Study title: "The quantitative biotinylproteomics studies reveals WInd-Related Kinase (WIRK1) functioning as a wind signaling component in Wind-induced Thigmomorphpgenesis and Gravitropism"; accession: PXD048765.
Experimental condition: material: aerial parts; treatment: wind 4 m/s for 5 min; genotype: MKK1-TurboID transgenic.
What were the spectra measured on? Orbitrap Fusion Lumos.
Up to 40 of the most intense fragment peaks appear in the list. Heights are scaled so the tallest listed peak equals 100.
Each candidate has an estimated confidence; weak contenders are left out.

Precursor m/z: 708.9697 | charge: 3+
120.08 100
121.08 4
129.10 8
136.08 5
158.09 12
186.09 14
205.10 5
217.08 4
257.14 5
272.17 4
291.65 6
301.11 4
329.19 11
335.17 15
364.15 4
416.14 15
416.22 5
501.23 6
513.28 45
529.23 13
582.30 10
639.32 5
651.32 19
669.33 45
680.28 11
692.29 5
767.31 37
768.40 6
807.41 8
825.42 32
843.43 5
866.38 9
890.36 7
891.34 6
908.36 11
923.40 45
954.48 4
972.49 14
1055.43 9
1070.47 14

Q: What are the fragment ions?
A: [(272.17, "y2"), (329.19, "y3"), (416.22, "y4"), (513.28, "y5"), (257.14, "y5^2+"), (680.28, "y6"), (767.31, "y7"), (866.38, "y8"), (923.40, "y9"), (1070.47, "y10"), (186.09, "b2"), (301.11, "b3"), (416.14, "b4"), (529.23, "b5"), (692.29, "b6"), (908.36, "b8"), (1055.43, "b9"), (582.30, "y6-H3PO4"), (291.65, "y6-H3PO4^2+"), (669.33, "y7-H3PO4"), (335.17, "y7-H3PO4^2+"), (768.40, "y8-H3PO4"), (825.42, "y9-H3PO4"), (972.49, "y10-H3PO4"), (890.36, "b8-H2O"), (891.34, "b8-NH3"), (158.09, "a2"), (501.23, "a5"), (205.10, "internal-FG"), (217.08, "internal-SE"), (364.15, "internal-SEF"), (120.08, "imm F"), (136.08, "imm Y")]

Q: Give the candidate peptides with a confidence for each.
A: NADDIYSEFFGVSS[+79.9663]PSGPR
Estimated confidence: 0.99

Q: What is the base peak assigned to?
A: For m/z 120.08, the assignment is imm F: the immonium ion of phenylalanine.